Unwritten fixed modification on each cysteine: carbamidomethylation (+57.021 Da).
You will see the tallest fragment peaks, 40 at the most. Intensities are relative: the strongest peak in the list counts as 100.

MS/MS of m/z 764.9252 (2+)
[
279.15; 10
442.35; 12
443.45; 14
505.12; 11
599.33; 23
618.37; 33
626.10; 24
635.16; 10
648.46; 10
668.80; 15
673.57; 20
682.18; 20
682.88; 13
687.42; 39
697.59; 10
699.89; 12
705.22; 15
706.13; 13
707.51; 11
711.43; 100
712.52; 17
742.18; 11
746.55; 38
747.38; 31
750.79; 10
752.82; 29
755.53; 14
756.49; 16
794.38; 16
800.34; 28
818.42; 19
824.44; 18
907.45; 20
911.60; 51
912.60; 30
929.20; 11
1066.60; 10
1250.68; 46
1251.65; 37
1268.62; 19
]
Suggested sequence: FLEDISIPHVVLF (0.99)
Molecular formula: C75H113N15O19
Calculated monoisotopic mass: 1527.8337 Da
Share of listed intensity explained: 57%
Precursor neutral mass: 1527.836 Da
Matched peaks:
- 279.15: y2
- 505.12: b4
- 618.37: b5
- 626.10: b11++ or y11-H2O++
- 635.16: y11++
- 687.42: b6-H2O
- 705.22: b6
- 711.43: y6
- 712.52: y6 isotope
- 800.34: b7-H2O
- 818.42: b7
- 824.44: y7
- 911.60: y8
- 912.60: y8 isotope
- 1250.68: b11
- 1251.65: b11 isotope
- 1268.62: y11

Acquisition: The sample originates from Ceratopteris richardii. Sample conditions: run type: fraction series; material: frond extract; extract: native extract, size exclusion chromatography. Protease: trypsin. Measurements were performed with Orbitrap Fusion as the instrument. Expect fragment mass errors of up to 0.5 m/z.